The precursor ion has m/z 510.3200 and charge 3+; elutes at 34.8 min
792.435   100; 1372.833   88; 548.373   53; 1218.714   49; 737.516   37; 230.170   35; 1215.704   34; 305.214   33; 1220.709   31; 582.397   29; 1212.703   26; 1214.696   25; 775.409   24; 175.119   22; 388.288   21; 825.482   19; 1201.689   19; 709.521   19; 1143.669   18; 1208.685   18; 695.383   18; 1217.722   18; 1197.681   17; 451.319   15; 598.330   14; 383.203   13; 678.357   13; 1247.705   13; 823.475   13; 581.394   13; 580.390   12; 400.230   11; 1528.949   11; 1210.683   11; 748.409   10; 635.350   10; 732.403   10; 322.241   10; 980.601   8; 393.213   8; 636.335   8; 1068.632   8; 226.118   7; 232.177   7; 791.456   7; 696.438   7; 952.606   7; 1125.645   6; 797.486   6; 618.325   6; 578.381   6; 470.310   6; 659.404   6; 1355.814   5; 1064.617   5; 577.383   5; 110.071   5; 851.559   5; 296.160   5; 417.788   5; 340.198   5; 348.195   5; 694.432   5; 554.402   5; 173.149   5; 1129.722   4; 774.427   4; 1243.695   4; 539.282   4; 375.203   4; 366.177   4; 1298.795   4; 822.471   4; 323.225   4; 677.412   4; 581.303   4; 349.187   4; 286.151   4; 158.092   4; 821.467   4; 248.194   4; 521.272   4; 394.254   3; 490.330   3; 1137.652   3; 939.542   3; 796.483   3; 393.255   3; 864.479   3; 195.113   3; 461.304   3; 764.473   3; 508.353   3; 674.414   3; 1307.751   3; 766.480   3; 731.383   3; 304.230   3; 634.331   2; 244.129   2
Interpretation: [TMTpro]-K[TMTpro]PPPTPQR
Probability: 0.99
Lower-ranked matches: none found
Chemical formula: C57[13C]14H119N15[15N]4O17; Calculated monoisotopic mass: 1527.9382 Da; Precursor error: -0.0 ppm; Intensity explained: 30%; Source protein: Ras association (RalGDS/AF-6) and pleckstrin homology domains 1 (Raph1, F2Z3U3); Residues whose order the peaks leave open: P4-T5, P6-Q7
Annotated peaks:
792.435 y7
737.516 b1
305.214 whole tag
775.409 y7-NH3
175.119 y1
709.521 a1
695.383 y6
598.330 y5
383.203 y3-NH3
678.357 y6-NH3
400.230 y3
1528.949 precursor
393.213 internal PPPT
618.325 internal PPPTPQ
296.160 internal PPT
417.788 b2++
348.195 y6++
1129.722 b5
774.427 y7-H2O
581.303 y5-NH3
286.151 y2-NH3
158.092 y1-NH3
521.272 internal PPTPQ

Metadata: The specimen is from Mus musculus. Recorded for this sample: material: chondrocytes; extract: total protein (unenriched); fraction: 01. Proteins were cut into peptides with trypsin. The instrument in this experiment was Orbitrap Fusion Lumos.